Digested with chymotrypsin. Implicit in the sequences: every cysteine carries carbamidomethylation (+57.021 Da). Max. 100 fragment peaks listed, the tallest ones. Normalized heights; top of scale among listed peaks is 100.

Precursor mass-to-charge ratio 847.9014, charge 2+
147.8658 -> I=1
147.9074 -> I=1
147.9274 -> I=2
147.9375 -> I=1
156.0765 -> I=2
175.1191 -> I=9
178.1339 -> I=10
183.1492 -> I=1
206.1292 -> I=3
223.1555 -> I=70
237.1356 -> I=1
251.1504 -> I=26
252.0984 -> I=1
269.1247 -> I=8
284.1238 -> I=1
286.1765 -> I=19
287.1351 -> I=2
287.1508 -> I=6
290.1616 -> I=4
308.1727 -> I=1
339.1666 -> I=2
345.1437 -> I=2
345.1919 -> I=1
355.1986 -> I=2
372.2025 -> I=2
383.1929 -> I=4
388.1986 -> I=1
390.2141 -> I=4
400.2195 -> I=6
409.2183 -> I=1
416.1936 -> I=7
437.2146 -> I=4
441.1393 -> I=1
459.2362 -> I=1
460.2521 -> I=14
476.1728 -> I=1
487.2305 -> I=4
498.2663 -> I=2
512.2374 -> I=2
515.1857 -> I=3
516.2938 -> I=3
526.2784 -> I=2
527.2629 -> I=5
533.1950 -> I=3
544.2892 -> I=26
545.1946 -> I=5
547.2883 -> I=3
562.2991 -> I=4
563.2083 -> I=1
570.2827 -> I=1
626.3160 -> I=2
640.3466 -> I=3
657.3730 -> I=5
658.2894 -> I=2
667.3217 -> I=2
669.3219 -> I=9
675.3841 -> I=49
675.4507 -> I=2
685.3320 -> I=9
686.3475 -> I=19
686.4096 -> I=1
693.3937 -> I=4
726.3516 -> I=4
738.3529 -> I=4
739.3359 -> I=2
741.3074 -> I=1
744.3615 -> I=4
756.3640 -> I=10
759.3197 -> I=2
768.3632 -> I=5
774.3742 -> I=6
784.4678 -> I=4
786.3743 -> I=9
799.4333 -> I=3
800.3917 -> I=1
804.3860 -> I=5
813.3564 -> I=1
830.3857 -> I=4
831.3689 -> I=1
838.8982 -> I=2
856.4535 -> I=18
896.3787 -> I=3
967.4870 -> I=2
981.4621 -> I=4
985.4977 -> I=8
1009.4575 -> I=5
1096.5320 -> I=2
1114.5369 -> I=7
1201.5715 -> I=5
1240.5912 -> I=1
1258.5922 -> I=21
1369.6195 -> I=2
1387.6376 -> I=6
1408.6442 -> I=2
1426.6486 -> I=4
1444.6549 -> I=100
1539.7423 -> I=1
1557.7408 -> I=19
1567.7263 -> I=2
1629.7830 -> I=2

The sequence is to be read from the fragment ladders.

The precursor m/z of 847.9014 at charge 2+ translates to a neutral mass of 1693.788 Da.

y series | from C-terminus | start H2O + H+ (19.018):
y1 175.1191: +156.1013 = R
y ion 460.2521: +285.1330 = a gap (could be E + R, or V + W, in either order)
y ion 686.3475: +226.0954 = a gap (could be E + P, in either order)
y ion 799.4333: +113.0858 = L/I
y ion 856.4535: +57.0202 = G
y ion 985.4977: +129.0442 = E
y ion 1114.5369: +129.0392 = E
y ion 1201.5715: +87.0346 = S
y ion 1258.5922: +57.0207 = G
y ion 1387.6376: +129.0454 = E
y ion 1444.6549: +57.0173 = G
y ion 1557.7408: +113.0859 = L/I
From the last y ion up to MH+: 137.05 = H

From the N-terminus, the b series, with one proton (1.007) as its origin:
b2 251.1504: +250.1431 = a gap (could be H + L/I, in either order)
b3 308.1727: +57.0223 = G
b4 437.2146: +129.0419 = E
b ion 896.3787: +459.1641 = a gap (residues unknown)
b ion 1009.4575: +113.0788 = L/I

From these steps alone: HLGEGSEEGL{226.0954}{285.1330}R. L stands for leucine or isoleucine, which have the same mass.

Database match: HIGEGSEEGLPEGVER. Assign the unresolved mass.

226.0954 = PE (calculated 226.095)
285.1330 = GVE (calculated 285.132)
The whole peptide comes to 1693.791 Da, against 1693.788 measured.

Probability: 99%
Labelled peaks:
ion	m/z
y1	175.1191
a2	223.1555
b2	251.1504
internal PEG	284.1238
y2-NH3	287.1351
b3-H2O	290.1616
b3	308.1727
internal PEGV	383.1929
a4	409.2183
b4	437.2146
y4	460.2521
internal PEGVE	512.2374
y6-NH3	669.3219
y6	686.3475
y7	799.4333
precursor-H2O++	838.8982
y8	856.4535
b9	896.3787
y9-H2O	967.4870
a10	981.4621
y9	985.4977
b10	1009.4575
y10-H2O	1096.5320
y10	1114.5369
y11	1201.5715
y12-H2O	1240.5912
y12	1258.5922
y13-H2O	1369.6195
y13	1387.6376
y14-H2O	1426.6486
y14	1444.6549
y15-H2O	1539.7423
y15	1557.7408